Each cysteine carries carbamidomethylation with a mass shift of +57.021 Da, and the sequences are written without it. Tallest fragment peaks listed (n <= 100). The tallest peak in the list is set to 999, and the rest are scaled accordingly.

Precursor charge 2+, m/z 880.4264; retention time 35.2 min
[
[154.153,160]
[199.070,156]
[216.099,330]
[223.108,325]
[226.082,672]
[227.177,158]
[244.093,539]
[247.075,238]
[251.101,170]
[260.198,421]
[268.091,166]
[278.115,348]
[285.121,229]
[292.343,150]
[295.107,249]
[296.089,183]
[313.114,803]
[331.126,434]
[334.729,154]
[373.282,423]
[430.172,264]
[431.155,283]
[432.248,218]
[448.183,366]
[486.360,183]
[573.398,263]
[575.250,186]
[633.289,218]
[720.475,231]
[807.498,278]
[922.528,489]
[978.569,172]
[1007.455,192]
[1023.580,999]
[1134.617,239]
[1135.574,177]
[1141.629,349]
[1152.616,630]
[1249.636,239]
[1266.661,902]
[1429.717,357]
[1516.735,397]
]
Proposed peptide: ENSYNETDSFSLLIK, probability 0.99
Molecular formula: C77H118N18O29
Calculated monoisotopic mass: 1758.8312 Da
Matched intensity: 72%
Bonds covered: 12 of 14
Residues the ladder does not order: E1-N2, I14-K15
Peak labels: 216.099: a2+ | 223.108: int. SY-CO | 226.082: b2-H2O+ | 227.177: int. LL | 244.093: b2+ | 251.101: int. SY | 260.198: y2+ | 278.115: int. YN | 313.114: b3-H2O+ | 331.126: b3+ | 373.282: y3+ | 486.360: y4+ | 573.398: y5+ | 720.475: y6+ | 807.498: y7+ | 922.528: y8+ | 1023.580: y9+ | 1134.617: y10-H2O+ | 1135.574: y10-NH3+ | 1152.616: y10+ | 1249.636: y11-NH3+ | 1266.661: y11+ | 1429.717: y12+ | 1516.735: y13+

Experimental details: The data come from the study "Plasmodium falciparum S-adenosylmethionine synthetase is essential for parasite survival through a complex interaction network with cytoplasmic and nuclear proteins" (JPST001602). The study characterises S-adenosylmethionine synthetase (PfSAMS) of Plasmodium falciparum with a conditional knockdown and proximity-dependent biotin identification (BioID). Parasite lines expressing PfSAMS fused to GFP-BirA were biotin-labelled, and biotinylated proteins from schizonts or gametocytes were enriched on streptavidin and compared with controls to define the PfSAMS interaction network. Experimental condition: organism: Plasmodium falciparum; strain: NF54; extract: streptavidin pull-down of biotinylated proteins; method: nanoLC-MS/MS Orbitrap Exploris 480 DDA positive mode. Proteins were digested with trypsin. Fragmentation type: HCD.